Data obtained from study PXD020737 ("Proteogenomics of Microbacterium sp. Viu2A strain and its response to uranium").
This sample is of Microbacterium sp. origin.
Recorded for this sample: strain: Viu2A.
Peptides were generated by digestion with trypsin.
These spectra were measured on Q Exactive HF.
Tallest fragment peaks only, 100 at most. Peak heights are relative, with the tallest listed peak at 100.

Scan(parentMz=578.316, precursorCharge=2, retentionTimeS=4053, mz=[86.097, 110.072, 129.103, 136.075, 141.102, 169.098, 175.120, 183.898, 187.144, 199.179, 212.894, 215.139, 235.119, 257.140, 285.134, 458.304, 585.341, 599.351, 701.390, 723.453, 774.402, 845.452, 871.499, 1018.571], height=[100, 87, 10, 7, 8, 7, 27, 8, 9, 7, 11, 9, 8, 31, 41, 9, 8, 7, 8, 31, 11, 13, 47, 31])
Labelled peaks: 86.097 immonium L/I, 110.072 immonium H, 871.499 y9, 285.134 b2, 257.140 a2, 1018.571 y10, 175.120 y1, 458.304 y4, 701.390 y7
Proposed sequence: HFGIGADGILR
Confidence: high, 95%
PTMs: none
Calculated mass: 1154.6196 Da
Explained intensity: 71%